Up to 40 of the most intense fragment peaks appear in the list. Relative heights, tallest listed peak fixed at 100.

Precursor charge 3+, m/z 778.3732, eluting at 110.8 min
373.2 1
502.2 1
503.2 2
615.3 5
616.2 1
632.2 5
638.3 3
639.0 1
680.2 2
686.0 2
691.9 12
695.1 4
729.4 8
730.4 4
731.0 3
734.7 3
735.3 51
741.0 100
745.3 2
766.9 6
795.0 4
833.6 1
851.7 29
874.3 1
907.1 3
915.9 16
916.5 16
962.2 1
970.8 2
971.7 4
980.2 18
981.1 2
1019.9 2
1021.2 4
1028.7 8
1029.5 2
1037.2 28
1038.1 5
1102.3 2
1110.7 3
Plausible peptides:
1. (+42.01)-AFNQELEAITQAFSGHGVDEK	0.99
Molecular formula: C102H153N27O36; Calculated monoisotopic mass: 2332.0972 Da; Precursor error: +0.3 ppm; Bond coverage: 8 of 20; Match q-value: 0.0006; Source protein: Annexin D4 (KIW84_044887, A0A9D4XJM4); Position in protein: 2-22; Protein's organism: Pisum sativum; Observed mass: 2332.098 Da
Fragment assignments:
503.2	b4
615.3	b5-17
616.2	b5-17+i
632.2	b5
638.3	y12^2
691.9	y19^3
695.1	y13^2
741.0	y20^3
795.0	y15^2
851.7	y16^2
907.1	y17-18^2
915.9	y17^2
980.2	y18^2
1037.2	y19^2
1110.7	y20^2

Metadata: Sample organism: Lathyrus oleraceus. The sample was digested using trypsin. Acquisition: CID on LTQ Orbitrap. MS2 resolution: low (0.5 m/z tolerance).